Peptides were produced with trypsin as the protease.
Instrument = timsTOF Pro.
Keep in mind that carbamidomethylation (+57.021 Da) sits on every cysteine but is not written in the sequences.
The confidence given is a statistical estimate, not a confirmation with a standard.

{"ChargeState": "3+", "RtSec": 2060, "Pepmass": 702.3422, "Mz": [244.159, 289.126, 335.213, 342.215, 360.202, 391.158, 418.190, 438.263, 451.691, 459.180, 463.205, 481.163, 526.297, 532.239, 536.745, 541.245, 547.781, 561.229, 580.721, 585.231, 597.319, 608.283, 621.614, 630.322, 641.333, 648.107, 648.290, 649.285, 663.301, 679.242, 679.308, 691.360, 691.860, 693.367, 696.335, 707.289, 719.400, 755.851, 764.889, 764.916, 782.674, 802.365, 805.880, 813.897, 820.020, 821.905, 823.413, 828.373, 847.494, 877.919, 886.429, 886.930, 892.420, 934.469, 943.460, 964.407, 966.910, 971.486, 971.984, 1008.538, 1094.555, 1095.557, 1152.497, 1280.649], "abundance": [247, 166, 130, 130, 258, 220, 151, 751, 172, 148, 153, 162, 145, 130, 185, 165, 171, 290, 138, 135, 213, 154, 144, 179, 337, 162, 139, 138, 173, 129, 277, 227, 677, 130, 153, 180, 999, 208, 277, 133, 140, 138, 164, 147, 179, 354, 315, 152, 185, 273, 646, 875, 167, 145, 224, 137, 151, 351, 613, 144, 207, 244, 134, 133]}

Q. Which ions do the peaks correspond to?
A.
244.16  y2
438.26  y4
719.40  y7
360.20  y7^2
847.49  y8
1094.56  y10
547.78  y10^2
597.32  y11^2
1280.65  y12
691.36  y13^2
764.89  y14^2
821.91  y15^2
886.43  y16^2
971.49  y18^2
463.21  b4
877.92  y16-NH3^2
934.47  y17-NH3^2
707.29  b6-NH3
696.34  precursor-H2O^3
391.16  internal ENF
886.93  y16^2 iso1
971.98  y18^2 iso1
1095.56  y10 iso1

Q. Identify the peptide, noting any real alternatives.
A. YGIENFTSVSCKPPSPPPK, 99%